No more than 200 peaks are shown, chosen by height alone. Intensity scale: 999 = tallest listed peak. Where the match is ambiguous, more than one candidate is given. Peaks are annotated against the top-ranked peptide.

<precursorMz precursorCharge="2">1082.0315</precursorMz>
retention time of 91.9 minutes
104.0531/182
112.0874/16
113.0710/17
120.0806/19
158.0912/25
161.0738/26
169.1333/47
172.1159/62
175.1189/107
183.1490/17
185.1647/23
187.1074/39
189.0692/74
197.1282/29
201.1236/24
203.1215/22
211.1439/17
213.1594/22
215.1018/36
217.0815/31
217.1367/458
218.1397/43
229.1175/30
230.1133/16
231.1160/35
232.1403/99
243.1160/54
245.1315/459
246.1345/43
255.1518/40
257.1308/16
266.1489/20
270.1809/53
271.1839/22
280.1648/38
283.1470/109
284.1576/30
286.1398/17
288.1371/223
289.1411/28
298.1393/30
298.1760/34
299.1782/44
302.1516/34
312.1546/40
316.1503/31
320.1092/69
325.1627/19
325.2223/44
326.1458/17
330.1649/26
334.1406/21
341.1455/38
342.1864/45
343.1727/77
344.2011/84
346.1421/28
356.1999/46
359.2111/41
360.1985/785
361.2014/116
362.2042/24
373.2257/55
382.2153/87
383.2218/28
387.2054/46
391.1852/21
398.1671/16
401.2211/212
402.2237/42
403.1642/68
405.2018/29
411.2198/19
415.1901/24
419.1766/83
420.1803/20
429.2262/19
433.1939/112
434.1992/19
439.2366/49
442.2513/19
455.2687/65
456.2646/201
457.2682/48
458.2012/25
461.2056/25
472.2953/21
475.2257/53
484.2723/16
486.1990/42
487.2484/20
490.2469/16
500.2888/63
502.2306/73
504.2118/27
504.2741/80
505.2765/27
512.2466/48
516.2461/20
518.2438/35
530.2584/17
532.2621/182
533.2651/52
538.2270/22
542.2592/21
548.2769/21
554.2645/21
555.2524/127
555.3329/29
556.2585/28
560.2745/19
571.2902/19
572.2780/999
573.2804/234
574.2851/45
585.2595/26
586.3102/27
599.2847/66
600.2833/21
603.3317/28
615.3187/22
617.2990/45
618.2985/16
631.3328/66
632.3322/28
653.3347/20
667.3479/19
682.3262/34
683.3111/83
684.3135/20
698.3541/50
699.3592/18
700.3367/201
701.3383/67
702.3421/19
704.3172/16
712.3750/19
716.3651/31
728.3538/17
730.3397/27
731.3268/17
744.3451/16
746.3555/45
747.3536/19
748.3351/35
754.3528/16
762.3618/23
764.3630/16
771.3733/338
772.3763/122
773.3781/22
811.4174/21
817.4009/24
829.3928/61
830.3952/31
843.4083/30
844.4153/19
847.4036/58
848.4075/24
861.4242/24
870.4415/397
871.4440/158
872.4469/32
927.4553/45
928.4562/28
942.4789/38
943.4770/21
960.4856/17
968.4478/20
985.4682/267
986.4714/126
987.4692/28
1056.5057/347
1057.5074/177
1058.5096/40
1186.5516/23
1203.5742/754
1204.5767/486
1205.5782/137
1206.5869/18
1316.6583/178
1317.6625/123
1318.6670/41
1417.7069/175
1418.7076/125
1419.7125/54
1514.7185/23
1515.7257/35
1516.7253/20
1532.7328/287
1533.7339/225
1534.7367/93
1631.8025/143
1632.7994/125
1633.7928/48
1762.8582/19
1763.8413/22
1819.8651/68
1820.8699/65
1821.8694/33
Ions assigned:
  104.0531 M immonium
  112.0874 R-NH3 immonium
  120.0806 F immonium
  158.0912 y1-NH3
  161.0738 int(GM-CO)
  175.1189 y1
  185.1647 int(LV-CO)
  187.1074 int(VD-CO)
  189.0692 int(GM)
  203.1215 int(MV-CO)
  213.1594 int(LV)
  215.1018 int(VD)
  217.0815 int(DT)
  217.1367 a2
  218.1397 a2 isotope
  231.1160 int(MV)
  232.1403 y2
  245.1315 b2
  246.1345 b2 isotope
  270.1809 int(LVG)
  271.1839 int(LVG) isotope
  286.1398 int(ADV)
  288.1371 int(VGM)
  289.1411 int(VGM) isotope
  298.1393 int(VDT-H2O)
  312.1546 int(DTI-H2O)
  316.1503 int(VDT)
  330.1649 int(DTI)
  334.1406 int(FAD)
  341.1455 int(QPD)
  342.1864 y3-H2O
  343.1727 y3-NH3
  344.2011 b3
  346.1421 int(MVD)
  360.1985 y3
  361.2014 y3 isotope
  362.2042 int(TIF)
  373.2257 a4
  387.2054 int(VGMV)
  398.1671 int(PDQG)
  401.2211 b4
  402.2237 b4 isotope
  403.1642 int(GMVD)
  458.2012 y4-NH3
  475.2257 y4
  532.2621 b5
  533.2651 b5 isotope
  554.2645 y5-H2O
  555.2524 y5-NH3
  556.2585 y5-NH3 isotope
  572.2780 y5
  573.2804 y5 isotope
  574.2851 y5 2nd isotope
  603.3317 a6
  631.3328 b6
  632.3322 b6 isotope
  682.3262 y6-H2O
  683.3111 y6-NH3
  684.3135 y6-NH3 isotope
  700.3367 y6
  701.3383 y6 isotope
  702.3421 y6 2nd isotope
  746.3555 b7
  747.3536 b7 isotope
  754.3528 y7-NH3
  771.3733 y7
  772.3763 y7 isotope
  773.3781 y7 2nd isotope
  829.3928 b8-H2O
  830.3952 b8-H2O isotope
  847.4036 b8
  848.4075 b8 isotope
  870.4415 y8
  871.4440 y8 isotope
  872.4469 y8 2nd isotope
  942.4789 b9-H2O
  943.4770 b9-H2O isotope
  960.4856 b9
  968.4478 y9-NH3
  985.4682 y9
  986.4714 y9 isotope
  987.4692 y9 2nd isotope
  1056.5057 y10
  1057.5074 y10 isotope
  1058.5096 y10 2nd isotope
  1186.5516 y11-NH3
  1203.5742 y11
  1204.5767 y11 isotope
  1205.5782 y11 2nd isotope
  1206.5869 y11 3rd isotope
  1316.6583 y12
  1317.6625 y12 isotope
  1318.6670 y12 2nd isotope
  1417.7069 y13
  1418.7076 y13 isotope
  1419.7125 y13 2nd isotope
  1514.7185 y14-H2O
  1515.7257 y14-H2O isotope
  1516.7253 y14-H2O 2nd isotope
  1532.7328 y14
  1533.7339 y14 isotope
  1534.7367 y14 2nd isotope
  1631.8025 y15
  1632.7994 y15 isotope
  1633.7928 y15 2nd isotope
  1819.8651 y17
  1820.8699 y17 isotope
  1821.8694 y17 2nd isotope
Top hit: MLVGMVDTIFADVAQPDQGR, probability 0.99
Precursor error: -0.7 ppm; Matched intensity: 79%; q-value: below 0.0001; Measured neutral mass: 2162.048 Da

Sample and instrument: The sample comes from Drosophila melanogaster. The digestion used trypsin. Recorded with HCD fragmentation (instrument: Q Exactive).